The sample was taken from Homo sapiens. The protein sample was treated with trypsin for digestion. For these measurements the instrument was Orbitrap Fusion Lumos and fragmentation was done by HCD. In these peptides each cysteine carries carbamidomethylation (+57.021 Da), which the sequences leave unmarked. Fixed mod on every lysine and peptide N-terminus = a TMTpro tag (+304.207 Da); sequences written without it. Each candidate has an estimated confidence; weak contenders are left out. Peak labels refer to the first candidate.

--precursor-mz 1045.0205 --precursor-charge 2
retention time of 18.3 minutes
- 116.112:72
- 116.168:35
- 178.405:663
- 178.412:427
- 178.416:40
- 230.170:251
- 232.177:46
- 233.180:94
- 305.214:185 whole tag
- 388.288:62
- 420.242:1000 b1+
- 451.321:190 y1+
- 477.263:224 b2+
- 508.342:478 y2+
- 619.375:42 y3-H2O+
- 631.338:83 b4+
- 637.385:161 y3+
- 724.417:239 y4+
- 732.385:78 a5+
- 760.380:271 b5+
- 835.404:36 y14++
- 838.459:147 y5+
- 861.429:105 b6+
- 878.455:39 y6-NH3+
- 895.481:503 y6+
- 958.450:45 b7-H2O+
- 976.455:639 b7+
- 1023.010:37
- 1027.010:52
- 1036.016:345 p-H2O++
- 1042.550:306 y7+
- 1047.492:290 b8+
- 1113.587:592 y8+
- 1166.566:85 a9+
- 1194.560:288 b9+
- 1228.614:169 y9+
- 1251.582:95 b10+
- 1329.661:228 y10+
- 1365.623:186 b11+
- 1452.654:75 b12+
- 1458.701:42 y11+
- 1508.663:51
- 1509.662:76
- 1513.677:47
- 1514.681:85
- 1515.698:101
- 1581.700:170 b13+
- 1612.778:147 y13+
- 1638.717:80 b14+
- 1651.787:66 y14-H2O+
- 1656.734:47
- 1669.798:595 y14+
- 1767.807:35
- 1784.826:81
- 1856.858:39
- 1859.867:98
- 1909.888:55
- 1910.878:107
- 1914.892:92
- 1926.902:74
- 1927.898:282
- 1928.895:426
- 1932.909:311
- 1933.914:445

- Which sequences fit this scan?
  {"DGPGETDAFGNSEGK": "99%"}